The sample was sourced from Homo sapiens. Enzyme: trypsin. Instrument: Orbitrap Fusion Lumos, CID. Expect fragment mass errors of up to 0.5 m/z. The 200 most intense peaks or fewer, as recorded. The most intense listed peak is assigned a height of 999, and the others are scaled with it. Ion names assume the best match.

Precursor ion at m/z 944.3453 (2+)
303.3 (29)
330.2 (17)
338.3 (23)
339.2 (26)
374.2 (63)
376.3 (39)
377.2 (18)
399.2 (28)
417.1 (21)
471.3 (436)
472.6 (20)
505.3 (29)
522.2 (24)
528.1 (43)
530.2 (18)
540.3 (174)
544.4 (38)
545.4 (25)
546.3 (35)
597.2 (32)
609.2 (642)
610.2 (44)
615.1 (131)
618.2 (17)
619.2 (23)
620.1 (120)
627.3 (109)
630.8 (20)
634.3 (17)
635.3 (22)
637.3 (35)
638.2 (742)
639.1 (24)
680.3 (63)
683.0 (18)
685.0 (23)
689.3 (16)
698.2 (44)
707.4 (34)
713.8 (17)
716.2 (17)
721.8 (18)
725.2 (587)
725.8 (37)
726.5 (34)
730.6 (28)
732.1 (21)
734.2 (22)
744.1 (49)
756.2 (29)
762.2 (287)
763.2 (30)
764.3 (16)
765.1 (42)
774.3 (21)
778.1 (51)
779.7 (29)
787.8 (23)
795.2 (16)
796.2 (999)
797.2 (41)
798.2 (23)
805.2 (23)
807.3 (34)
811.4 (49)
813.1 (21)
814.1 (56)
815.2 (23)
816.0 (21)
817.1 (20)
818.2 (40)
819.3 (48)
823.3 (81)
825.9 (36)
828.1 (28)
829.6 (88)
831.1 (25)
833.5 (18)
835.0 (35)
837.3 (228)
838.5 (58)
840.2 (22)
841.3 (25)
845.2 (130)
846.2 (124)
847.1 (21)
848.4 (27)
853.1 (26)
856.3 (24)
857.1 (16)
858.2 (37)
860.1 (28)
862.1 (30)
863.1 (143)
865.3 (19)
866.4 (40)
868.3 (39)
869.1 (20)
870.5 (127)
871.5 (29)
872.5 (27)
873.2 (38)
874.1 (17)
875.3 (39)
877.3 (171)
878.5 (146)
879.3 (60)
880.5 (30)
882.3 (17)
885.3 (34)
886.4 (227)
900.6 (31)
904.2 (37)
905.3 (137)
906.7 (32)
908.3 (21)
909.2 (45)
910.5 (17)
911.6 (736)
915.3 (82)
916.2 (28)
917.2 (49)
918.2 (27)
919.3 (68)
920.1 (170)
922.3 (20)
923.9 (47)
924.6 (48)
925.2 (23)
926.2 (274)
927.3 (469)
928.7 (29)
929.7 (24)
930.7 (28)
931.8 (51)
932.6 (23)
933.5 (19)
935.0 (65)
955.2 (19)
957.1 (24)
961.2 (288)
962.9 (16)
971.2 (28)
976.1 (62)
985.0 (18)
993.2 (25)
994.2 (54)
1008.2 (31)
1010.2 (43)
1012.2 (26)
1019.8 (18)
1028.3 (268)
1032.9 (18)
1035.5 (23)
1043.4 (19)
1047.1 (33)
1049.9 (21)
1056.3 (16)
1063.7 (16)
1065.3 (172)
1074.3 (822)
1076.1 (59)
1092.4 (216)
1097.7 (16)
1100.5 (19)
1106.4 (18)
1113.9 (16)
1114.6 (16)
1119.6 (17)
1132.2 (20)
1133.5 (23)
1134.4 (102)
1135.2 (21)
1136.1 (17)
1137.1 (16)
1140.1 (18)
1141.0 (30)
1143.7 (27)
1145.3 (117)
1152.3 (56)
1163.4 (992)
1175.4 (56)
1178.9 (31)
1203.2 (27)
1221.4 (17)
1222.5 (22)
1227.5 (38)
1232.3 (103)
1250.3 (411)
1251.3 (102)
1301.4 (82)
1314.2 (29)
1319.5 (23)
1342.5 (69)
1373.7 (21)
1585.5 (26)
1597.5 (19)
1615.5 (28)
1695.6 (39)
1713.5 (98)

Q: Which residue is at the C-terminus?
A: That is arginine (R).

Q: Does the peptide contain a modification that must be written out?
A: Yes, it bears acetylation on the N-terminus, phosphorylation on S6 and phosphorylation on S12.

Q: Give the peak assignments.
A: 374.2 y(3) +AQR, 471.3 y(4) +P, 638.2 y(5) +S(+79.97), 725.2 y(6) +S, 796.2 y(7) +A, 927.3 y(8) +M, 1028.3 y(9) +T, 1175.4 y(10) +F, 1342.5 y(11) +S(+79.97), 823.3 y(14)^2+ +SSE, 417.1 b(4), 860.1 b(7) +ES(+79.97)F, 961.2 b(8) +T, 1092.4 b(9) +M, 1163.4 b(10) +A, 1250.3 b(11) +S, 1585.5 b(14) +S(+79.97)PA, 1713.5 b(15) +Q, 540.3 y(5)-98, 620.1 y(5)-18, 627.3 y(6)-98, 698.2 y(7)-98, 528.1 b(5)-18, 615.1 b(6)-98, 762.2 b(7)-98, 863.1 b(8)-98, 1074.3 b(9)-18, 1065.3 b(10)-98, 1145.3 b(10)-18, 1152.3 b(11)-98, 1232.3 b(11)-18, 1319.5 b(12)-98, 1615.5 b(15)-98, 639.1 y(5) isotope, 763.2 b(7)-98 isotope, 797.2 y(7) isotope, 1251.3 b(11) isotope

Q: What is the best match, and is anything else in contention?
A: (+42.01)-AESSES(+79.97)FTMASS(+79.97)PAQR 85%; alternatively (+42.01)-AESS(+79.97)ESFTMASS(+79.97)PAQR 5%
Same sequence; the site is what is uncertain.

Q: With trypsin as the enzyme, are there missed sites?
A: None.